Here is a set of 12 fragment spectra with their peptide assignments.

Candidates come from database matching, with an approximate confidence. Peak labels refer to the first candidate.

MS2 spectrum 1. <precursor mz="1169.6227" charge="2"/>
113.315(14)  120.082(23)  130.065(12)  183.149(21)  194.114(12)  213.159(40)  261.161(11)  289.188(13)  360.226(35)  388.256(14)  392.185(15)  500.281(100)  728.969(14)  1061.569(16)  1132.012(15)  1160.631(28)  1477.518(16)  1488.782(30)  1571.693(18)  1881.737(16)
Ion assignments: 120.082 (Imm-F), 213.159 (b2), 289.188 (y3), 360.226 (b3), 388.256 (y4), 1160.631 (y11), 1488.782 (y15)
Candidate: IVFFGAGSAATGVATC[+57.0215]IVDLVAAK (fairly high)

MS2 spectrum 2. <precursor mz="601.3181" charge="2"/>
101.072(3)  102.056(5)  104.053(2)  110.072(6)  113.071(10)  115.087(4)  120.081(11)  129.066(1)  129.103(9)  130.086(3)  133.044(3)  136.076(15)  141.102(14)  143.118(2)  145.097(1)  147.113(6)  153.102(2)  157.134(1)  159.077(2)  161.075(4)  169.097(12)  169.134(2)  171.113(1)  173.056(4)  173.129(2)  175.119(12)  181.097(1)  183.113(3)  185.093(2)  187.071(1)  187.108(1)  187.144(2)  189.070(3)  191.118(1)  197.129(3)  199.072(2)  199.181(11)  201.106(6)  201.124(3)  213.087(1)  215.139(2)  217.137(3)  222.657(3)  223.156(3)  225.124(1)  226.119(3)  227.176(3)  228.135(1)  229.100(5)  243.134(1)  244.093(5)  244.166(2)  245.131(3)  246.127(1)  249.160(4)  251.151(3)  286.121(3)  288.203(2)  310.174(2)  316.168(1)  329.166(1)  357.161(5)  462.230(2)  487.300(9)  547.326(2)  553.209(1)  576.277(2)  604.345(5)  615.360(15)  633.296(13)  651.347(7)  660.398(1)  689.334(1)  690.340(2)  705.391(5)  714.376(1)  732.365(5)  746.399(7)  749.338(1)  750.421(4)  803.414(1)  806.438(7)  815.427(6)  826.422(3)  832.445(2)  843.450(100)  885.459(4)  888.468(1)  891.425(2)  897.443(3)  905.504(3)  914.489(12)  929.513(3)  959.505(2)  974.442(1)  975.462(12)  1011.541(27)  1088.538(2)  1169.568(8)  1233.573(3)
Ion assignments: 101.072 (Imm-Q), 129.103 (y1-H2O), 130.086 (y1-NH3), 133.044 (Imm-C(cam)), 136.076 (Imm-Y), 147.113 (y1), 199.181 (a2), 227.176 (b2), 310.174 (y2), 633.296 (b5-H2O), 714.376 (y5), 815.427 (y6), 975.462 (y7), 1088.538 (y8)
Candidate: ILC[+57.0215]TYQLYK (fairly high)

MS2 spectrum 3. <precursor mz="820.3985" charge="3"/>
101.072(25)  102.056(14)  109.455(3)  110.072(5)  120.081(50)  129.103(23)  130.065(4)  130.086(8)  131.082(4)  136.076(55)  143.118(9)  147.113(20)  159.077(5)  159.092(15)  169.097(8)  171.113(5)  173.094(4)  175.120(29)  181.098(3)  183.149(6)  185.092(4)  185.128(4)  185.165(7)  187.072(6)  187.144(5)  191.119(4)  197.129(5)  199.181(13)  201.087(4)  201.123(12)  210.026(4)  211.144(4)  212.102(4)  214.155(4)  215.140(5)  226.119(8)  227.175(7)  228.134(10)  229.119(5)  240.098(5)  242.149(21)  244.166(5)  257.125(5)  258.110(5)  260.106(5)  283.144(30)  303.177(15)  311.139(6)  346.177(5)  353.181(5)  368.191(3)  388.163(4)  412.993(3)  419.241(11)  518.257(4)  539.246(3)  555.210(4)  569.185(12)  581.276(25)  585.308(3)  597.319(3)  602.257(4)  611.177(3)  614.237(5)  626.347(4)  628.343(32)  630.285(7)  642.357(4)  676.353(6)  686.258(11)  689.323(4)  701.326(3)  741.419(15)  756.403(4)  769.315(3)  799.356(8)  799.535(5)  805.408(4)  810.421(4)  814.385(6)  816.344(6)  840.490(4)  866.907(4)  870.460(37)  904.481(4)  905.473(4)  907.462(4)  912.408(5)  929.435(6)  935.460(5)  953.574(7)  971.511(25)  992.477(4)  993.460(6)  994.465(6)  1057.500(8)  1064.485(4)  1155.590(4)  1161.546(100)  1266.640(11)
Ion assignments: 101.072 (Imm-Q), 102.056 (Imm-E), 129.103 (y1-H2O), 130.086 (y1-NH3), 147.113 (y1), 226.119 (int PAG), 260.106 (b2), 388.163 (b3), 581.276 (y11²⁺), 630.285 (b5), 676.353 (y6), 701.326 (b6), 805.408 (y7), 814.385 (p-H2O³⁺), 816.344 (b7), 912.408 (b8-NH3), 929.435 (b8), 993.460 (y9), 994.465 (y9 iso1), 1057.500 (b9), 1064.485 (y10), 1161.546 (y11)
Candidate: VC[+57.0215]QLEADLQQLPAGMETEIGEK (high)

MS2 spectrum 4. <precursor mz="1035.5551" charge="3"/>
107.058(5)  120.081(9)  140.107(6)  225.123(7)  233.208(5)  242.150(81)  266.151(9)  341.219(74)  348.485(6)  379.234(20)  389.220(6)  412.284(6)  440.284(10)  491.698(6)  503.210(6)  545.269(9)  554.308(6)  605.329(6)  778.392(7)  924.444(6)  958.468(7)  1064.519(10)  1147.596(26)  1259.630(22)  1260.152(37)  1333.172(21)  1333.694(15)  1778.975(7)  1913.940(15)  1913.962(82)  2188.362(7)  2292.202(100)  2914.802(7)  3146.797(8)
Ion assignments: 120.081 (Imm-F), 225.123 (b2-NH3), 242.150 (b2), 266.151 (int PPA), 341.219 (b3), 379.234 (int PPAI), 440.284 (b4), 605.329 (int PEPPAI), 1064.519 (y9), 1259.630 (y23²⁺), 1333.172 (y24²⁺), 1913.962 (y17), 2292.202 (y21)
Candidate: LQVVFPEPPAIPPKDLEAVATSTQLC[+57.0215]QR (fairly high)

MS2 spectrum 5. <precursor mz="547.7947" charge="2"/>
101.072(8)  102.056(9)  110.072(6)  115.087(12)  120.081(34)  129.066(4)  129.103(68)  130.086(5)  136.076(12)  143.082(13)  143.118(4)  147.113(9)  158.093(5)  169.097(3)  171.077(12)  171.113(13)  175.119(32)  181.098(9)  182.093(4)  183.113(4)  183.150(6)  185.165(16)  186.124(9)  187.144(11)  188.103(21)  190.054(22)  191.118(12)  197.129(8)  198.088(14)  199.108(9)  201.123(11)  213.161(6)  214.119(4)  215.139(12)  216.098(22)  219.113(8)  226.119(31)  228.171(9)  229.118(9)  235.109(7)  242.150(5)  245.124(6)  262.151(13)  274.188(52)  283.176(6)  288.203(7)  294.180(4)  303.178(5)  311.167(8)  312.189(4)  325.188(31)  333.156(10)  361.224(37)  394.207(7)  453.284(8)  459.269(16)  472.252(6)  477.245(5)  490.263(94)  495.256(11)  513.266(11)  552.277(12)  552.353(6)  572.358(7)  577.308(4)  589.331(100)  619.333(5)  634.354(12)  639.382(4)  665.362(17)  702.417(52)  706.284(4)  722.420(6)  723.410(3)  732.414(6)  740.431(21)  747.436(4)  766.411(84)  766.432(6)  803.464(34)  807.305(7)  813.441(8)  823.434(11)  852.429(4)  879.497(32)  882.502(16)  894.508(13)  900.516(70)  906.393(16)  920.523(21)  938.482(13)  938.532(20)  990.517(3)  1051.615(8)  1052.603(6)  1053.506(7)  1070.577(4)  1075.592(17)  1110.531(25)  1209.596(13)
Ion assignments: 136.076 (Imm-Y), 158.093 (y1-NH3), 175.119 (y1), 188.103 (a2), 198.088 (b2-H2O), 216.098 (b2), 274.188 (y2), 552.277 (y4), 665.362 (y5), 766.411 (y6), 879.497 (y7)
Candidate: NTITIYDVR (high)

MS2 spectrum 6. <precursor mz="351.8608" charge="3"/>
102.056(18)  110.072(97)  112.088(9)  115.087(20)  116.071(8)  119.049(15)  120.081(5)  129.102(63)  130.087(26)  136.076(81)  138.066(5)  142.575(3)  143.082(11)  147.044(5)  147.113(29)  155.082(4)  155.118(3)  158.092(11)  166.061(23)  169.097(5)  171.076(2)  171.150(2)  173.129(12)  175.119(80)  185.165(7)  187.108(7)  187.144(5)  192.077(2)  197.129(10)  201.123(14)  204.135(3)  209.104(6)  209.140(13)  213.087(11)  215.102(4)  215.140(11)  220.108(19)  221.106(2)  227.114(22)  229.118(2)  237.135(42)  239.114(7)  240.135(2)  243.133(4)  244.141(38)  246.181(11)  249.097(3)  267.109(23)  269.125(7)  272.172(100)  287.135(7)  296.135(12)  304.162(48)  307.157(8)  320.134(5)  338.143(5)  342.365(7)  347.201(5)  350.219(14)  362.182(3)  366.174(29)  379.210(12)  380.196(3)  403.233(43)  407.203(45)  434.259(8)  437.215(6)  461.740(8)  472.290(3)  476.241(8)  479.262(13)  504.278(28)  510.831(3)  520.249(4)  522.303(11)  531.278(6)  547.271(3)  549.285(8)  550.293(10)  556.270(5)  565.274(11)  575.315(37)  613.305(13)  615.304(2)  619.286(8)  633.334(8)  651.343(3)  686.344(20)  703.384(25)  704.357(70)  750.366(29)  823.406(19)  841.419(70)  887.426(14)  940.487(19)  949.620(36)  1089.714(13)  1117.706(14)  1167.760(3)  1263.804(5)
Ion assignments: 102.056 (Imm-E), 110.072 (Imm-H), 112.088 (Imm-R-NH3), 158.092 (y1-NH3), 175.119 (y1), 185.165 (a2), 240.135 (b4²⁺), 287.135 (y2-NH3), 304.162 (y2), 320.134 (int HEA-H2O), 338.143 (int HEA), 350.219 (b3), 403.233 (y3), 437.215 (int VHEA), 461.740 (y8-H2O²⁺), 479.262 (b4), 504.278 (y4), 522.303 (a5), 550.293 (b5), 575.315 (y5), 633.334 (b6-H2O), 651.343 (b6), 686.344 (y6-H2O), 704.357 (y6), 823.406 (y7-H2O), 841.419 (y7), 940.487 (y8)
Candidate: IVHEATVER (high)

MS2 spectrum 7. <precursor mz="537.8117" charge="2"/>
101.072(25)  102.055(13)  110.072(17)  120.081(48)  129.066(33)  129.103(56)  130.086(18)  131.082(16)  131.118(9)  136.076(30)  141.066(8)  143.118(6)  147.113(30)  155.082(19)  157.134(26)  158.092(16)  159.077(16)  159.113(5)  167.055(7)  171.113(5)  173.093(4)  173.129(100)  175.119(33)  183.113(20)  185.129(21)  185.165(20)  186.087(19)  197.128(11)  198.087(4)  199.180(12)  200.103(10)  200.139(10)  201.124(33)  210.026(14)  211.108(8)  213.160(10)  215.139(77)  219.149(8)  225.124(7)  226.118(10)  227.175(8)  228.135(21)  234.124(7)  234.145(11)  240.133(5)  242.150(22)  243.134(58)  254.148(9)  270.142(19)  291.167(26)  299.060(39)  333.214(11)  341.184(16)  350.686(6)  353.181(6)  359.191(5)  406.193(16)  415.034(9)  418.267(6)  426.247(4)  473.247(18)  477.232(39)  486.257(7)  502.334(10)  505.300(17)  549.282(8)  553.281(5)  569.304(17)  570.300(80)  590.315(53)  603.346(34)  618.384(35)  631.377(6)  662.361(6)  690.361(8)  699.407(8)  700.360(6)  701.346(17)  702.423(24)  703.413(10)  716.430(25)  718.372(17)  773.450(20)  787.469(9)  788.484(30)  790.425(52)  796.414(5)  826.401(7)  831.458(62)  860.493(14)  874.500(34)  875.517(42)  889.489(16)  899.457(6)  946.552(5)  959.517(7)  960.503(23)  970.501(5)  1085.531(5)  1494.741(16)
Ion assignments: 129.103 (y1-H2O), 130.086 (y1-NH3), 147.113 (y1), 173.129 (a2), 183.113 (b2-H2O), 201.124 (b2), 234.145 (y2), 270.142 (b3-H2O), 333.214 (y3), 341.184 (b4-H2O), 359.191 (b4), 603.346 (y6), 699.407 (y7-NH3), 716.430 (y7), 787.469 (y8), 874.500 (y9)
Candidate: SLSALGNVVSK (high)

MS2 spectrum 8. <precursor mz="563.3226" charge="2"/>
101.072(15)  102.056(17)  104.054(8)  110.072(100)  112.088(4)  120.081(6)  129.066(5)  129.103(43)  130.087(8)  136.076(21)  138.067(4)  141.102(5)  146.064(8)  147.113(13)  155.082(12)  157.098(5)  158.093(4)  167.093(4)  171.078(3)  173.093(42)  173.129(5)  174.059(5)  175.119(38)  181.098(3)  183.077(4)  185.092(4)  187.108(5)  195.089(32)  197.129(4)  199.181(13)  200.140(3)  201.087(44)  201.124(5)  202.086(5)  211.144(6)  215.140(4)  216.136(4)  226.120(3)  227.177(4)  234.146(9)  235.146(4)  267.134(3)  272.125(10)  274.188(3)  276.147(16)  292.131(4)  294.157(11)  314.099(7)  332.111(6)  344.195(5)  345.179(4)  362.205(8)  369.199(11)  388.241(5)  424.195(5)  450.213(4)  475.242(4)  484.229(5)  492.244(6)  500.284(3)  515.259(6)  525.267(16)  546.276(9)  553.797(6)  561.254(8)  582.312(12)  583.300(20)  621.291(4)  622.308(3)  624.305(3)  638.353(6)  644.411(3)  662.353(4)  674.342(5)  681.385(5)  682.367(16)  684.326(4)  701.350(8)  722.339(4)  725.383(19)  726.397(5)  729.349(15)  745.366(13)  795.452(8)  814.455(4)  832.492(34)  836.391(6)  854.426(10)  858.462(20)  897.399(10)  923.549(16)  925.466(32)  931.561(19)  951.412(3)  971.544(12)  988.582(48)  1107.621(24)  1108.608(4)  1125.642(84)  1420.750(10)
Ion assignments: 110.072 (Imm-H), 112.088 (Imm-R-NH3), 158.093 (y1-NH3), 167.093 (a2), 175.119 (y1), 195.089 (b2), 276.147 (b3-H2O), 294.157 (b3), 345.179 (int GVST), 644.411 (y6), 832.492 (y8), 931.561 (y9), 988.582 (y10), 1125.642 (p)
Candidate: HGVSTGTVVLR (high)

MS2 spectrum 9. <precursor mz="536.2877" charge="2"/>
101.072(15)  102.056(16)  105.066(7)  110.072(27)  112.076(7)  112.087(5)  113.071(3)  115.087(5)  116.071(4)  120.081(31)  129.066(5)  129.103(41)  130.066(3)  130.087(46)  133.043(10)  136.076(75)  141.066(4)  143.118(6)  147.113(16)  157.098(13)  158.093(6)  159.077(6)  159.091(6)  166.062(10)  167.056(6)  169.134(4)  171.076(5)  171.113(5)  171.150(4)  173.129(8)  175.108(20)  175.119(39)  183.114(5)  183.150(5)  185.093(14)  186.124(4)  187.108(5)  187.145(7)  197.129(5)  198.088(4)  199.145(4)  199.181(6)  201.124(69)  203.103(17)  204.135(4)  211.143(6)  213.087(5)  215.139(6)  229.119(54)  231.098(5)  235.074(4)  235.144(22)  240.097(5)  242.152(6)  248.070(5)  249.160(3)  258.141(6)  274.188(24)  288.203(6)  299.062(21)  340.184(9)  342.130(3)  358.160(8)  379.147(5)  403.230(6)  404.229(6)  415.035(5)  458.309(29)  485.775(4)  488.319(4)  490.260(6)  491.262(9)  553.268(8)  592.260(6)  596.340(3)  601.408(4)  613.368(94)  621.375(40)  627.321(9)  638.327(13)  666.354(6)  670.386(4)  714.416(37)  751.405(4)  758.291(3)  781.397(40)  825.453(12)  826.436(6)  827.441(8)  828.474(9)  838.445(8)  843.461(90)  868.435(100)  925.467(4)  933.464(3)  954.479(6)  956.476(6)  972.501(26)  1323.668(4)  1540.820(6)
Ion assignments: 102.056 (Imm-E), 112.087 (Imm-R-NH3), 158.093 (y1-NH3), 175.119 (y1), 201.124 (a2), 229.119 (b2), 274.188 (y2), 358.160 (b3), 403.230 (y3), 596.340 (y5-NH3), 613.368 (y5), 714.416 (y6), 825.453 (y7-H2O), 826.436 (y7-NH3), 843.461 (y7), 972.501 (y8)
Candidate: VEETPLEVR (high)

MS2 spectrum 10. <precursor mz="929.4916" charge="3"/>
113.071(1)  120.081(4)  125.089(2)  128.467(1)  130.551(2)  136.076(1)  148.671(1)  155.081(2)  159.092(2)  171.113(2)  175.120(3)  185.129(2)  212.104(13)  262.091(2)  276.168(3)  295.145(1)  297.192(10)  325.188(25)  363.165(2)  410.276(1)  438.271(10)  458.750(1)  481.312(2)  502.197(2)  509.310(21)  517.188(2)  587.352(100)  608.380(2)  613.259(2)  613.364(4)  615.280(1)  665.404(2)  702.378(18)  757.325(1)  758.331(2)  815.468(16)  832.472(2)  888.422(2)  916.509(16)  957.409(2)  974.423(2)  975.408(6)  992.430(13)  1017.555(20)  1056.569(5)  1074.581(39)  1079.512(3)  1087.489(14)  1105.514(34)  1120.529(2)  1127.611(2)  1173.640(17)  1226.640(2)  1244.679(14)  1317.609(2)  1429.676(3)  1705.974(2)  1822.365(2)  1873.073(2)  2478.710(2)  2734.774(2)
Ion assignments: 136.076 (Imm-Y), 155.081 (int PG), 171.113 (int GL), 175.120 (y1), 185.129 (int AI), 212.104 (int PGG), 276.168 (y2), 325.188 (int IPGG), 363.165 (int QYA), 438.271 (int PGGLI), 458.750 (y8²⁺), 509.310 (int PGGLIA), 517.188 (b5), 587.352 (y5), 702.378 (y6), 758.331 (b7), 815.468 (y7), 832.472 (y17-H2O²⁺), 916.509 (y8), 974.423 (b9-H2O), 975.408 (b9-NH3), 992.430 (b9), 1017.555 (y9), 1056.569 (y10-H2O), 1074.581 (y10), 1087.489 (b10-H2O), 1105.514 (b10), 1173.640 (y11), 1244.679 (y12), 1429.676 (b14)
Candidate: AEDNSLQYAIPGGLIAVGTTLDPTLTR (high)

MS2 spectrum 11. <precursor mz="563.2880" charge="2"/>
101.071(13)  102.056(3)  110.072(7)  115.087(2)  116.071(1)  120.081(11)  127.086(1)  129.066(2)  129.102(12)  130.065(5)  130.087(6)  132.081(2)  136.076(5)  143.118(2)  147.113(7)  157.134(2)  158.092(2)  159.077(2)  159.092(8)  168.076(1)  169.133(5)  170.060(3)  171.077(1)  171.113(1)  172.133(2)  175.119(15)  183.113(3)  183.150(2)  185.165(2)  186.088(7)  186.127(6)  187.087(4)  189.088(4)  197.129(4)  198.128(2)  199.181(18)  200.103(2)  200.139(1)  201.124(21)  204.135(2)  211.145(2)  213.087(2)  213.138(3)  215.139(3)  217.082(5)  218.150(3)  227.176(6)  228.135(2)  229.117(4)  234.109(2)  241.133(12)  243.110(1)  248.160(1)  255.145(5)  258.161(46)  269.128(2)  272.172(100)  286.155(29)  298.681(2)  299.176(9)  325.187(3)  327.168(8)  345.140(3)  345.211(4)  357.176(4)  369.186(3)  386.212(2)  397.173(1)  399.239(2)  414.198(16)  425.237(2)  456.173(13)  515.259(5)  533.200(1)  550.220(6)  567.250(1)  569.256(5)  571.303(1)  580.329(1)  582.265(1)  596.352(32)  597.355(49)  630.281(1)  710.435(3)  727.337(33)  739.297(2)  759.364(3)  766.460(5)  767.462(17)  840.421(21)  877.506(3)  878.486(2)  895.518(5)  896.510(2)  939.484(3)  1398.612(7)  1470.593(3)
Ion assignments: 101.071 (Imm-Q), 158.092 (y1-NH3), 159.092 (Imm-W), 175.119 (y1), 255.145 (y2-NH3), 258.161 (a2), 272.172 (y2), 286.155 (b2), 369.186 (y3-H2O), 399.239 (b3), 425.237 (int VLPD), 456.173 (int PDQD), 515.259 (y4), 630.281 (y5), 727.337 (y6), 840.421 (y7), 939.484 (y8)
Candidate: WVLPDQDPR (high)

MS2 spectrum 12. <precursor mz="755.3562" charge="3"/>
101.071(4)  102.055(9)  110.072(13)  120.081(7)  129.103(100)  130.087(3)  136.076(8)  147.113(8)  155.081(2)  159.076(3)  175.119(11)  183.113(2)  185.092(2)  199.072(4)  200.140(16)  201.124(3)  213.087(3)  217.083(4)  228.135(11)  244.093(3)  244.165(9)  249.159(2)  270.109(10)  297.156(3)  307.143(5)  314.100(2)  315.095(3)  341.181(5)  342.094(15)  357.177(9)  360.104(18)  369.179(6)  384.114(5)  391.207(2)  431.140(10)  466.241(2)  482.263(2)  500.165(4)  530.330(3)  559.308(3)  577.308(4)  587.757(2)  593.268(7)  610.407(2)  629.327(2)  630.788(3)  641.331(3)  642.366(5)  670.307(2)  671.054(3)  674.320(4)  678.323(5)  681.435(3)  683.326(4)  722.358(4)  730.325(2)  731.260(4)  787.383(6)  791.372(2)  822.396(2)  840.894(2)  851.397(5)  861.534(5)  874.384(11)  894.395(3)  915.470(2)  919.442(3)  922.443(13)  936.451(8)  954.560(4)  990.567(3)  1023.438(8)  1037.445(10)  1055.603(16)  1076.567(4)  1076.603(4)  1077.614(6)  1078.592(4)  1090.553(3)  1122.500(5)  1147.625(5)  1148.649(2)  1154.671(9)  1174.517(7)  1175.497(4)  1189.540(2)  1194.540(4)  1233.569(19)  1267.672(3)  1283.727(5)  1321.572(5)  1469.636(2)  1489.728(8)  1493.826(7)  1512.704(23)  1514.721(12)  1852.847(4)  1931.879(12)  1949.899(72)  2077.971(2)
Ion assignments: 101.071 (Imm-Q), 110.072 (Imm-H), 120.081 (Imm-F), 129.103 (y1-H2O), 130.087 (y1-NH3), 136.076 (Imm-Y), 147.113 (y1), 159.076 (a2), 270.109 (int PGD), 297.156 (b3-H2O), 307.143 (y2), 369.179 (int PGDV), 482.263 (int PGDVL), 587.757 (y10²⁺), 593.268 (y5), 629.327 (int PGDVLF), 683.326 (b7), 730.325 (y6), 791.372 (y13²⁺), 840.894 (y14²⁺), 874.384 (y8), 1037.445 (y9), 1090.553 (b10), 1174.517 (y10), 1321.572 (y11), 1852.847 (y16), 1931.879 (y17-H2O), 1949.899 (y17), 2077.971 (y18)
Candidate: DAKPGDVLFFHYSGHGTQC[+57.0215]K (high)

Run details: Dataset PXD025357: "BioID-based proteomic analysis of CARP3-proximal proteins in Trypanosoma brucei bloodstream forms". organism=Trypanosoma brucei. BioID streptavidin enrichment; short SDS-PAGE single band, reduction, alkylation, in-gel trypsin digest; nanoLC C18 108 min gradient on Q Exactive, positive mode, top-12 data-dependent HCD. Digestion enzyme: trypsin. Instrument: Q Exactive. The software merged each recognised isotope cluster into one peak at charge 1.